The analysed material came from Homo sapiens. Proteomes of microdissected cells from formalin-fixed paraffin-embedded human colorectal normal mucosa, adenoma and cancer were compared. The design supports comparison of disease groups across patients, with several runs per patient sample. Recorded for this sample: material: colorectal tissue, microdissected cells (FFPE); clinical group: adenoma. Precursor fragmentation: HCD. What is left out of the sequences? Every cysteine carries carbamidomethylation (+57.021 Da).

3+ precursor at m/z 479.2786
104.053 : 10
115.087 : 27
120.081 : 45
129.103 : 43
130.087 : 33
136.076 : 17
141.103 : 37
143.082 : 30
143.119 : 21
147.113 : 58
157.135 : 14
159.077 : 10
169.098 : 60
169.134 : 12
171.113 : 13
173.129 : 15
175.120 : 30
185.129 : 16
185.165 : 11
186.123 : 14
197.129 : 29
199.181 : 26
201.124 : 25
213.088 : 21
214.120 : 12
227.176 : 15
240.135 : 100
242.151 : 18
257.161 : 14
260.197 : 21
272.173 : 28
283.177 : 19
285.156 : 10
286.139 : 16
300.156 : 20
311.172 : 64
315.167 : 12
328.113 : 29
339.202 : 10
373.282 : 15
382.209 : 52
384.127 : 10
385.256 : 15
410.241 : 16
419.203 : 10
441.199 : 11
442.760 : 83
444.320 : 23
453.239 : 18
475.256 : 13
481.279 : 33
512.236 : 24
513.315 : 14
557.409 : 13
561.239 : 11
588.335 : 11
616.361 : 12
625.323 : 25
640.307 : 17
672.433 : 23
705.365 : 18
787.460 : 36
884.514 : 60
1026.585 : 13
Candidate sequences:
1) AAVPAAAPDDLALLK	very high
PTMs: none | Formula: C65H110N16O20 | Theoretical neutral mass: 1434.8082 Da | Error: +4.0 ppm | Intensity explained: 53% | Bonds covered: 13 of 14 | Species: Homo sapiens | Precursor neutral mass: 1434.814 Da | Stretches of unproven order: none
Annotated peaks:
ion	m/z
y1	147.113
y2	260.197
y3	373.282
y4	444.320
y5	557.409
y6	672.433
y7	787.460
y8	884.514
y8++	442.760
y10	1026.585
b2	143.082
b3	242.151
b4	339.202
b5	410.241
b6	481.279
y1-H2O	129.103
y1-NH3	130.087
a2	115.087
internal-AAA	214.120
internal-PAA	240.135
internal-DLA	300.156
internal-PAAA	311.172
internal-PDD	328.113
internal-PDDL	441.199
internal-PDDLA	512.236
internal-PDDLAL	625.323